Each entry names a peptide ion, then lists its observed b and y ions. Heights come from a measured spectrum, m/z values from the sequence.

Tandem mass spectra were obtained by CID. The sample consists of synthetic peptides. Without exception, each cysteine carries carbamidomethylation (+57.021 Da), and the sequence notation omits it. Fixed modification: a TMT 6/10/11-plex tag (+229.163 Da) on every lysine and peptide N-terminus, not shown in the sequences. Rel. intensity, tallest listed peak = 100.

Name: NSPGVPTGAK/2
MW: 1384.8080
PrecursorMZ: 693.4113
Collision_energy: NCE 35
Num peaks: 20
344.213 16 b1
376.276 15 y1
401.255 2 y6 2+
431.245 25 b2
447.313 7 y2
478.292 1 y8 2+
504.334 11 y3
521.808 1 y9 2+
528.298 1 b3
585.319 11 b4
605.382 3 y4
684.388 100 b5
702.435 63 y5
801.503 4 y6
858.525 5 y7
882.488 7 b7
939.510 3 b8
955.577 44 y8
1010.547 7 b9
1042.609 13 y9

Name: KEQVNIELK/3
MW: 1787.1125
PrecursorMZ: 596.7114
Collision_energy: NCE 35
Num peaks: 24
294.218 3 b1 2+
358.739 19 b2 2+
376.276 20 y1
422.768 33 b3 2+
423.268 9 y5 2+
472.302 2 b4 2+
472.803 29 y6 2+
489.360 34 y2
529.324 100 b5 2+
585.866 37 b6 2+
618.402 37 y3
650.387 63 b7 2+
706.929 20 b8 2+
716.471 5 b2
731.486 18 y4
844.529 4 b3
845.529 23 y5
943.598 4 b4
944.598 7 y6
1057.641 2 b5
1072.656 4 y7
1170.725 1 b6
1201.699 1 y8
1299.767 2 b7

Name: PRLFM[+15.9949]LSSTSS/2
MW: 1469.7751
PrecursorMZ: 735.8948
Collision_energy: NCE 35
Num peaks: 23
294.130 2 y3
327.223 2 b1
381.162 1 y4
445.760 4 b5 2+
468.194 11 y5
483.324 9 b2
502.302 7 b6 2+
545.818 33 b7 2+
572.787 2 y10 2+
581.278 5 y6
589.334 42 b8 2+
596.408 7 b3
639.858 52 b9 2+
683.374 100 b10 2+
728.313 3 y7
743.477 9 b4
890.512 13 b5
988.466 1 y9
1003.596 18 b6
1090.628 18 b7
1144.567 6 y10
1177.660 13 b8
1278.708 6 b9

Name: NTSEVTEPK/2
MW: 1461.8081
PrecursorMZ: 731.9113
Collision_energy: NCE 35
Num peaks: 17
344.213 8 b1
376.276 11 y1
445.261 7 b2
473.328 100 y2
532.293 6 b3
560.308 1 y8 2+
602.371 8 y3
661.335 34 b4
703.419 21 y4
760.404 19 b5
802.487 15 y5
861.452 14 b6
931.530 7 y6
990.494 61 b7
1018.562 12 y7
1087.547 1 b8
1119.609 7 y8